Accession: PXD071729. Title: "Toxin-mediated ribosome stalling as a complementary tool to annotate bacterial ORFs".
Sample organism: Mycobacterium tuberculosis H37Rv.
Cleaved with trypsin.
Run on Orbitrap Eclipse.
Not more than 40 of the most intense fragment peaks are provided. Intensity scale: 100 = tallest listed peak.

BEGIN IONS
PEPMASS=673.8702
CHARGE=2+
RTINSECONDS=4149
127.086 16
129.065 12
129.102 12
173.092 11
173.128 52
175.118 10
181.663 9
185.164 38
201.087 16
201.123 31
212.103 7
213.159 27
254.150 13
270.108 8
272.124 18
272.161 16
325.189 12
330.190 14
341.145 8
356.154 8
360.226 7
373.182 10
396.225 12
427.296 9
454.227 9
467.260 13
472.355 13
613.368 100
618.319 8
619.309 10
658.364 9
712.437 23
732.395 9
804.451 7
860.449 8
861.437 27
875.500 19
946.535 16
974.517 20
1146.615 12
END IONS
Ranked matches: {"SIAEAYVPGVAAAK": "near certain"}
Modified residues: none
Molecular formula: C61H99N15O19
Calculated monoisotopic mass: 1345.7242 Da
Precursor error: +1.2 ppm
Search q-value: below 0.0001
Organism: Mycobacterium tuberculosis
Order taken from the database: S1-I2, P8-V10, A11-K14
Fragment annotation:
- 129.102: y1-H2O
- 173.092: int. AE-CO
- 173.128: a2
- 201.087: int. AE
- 201.123: b2
- 254.150: b3-H2O
- 272.124: int. AEA
- 272.161: b3
- 325.189: int. PGVA
- 360.226: y4
- 396.225: int. PGVAA
- 454.227: b5-H2O
- 467.260: int. PGVAAA
- 613.368: y7
- 712.437: y8
- 875.500: y9
- 946.535: y10
- 1146.615: y12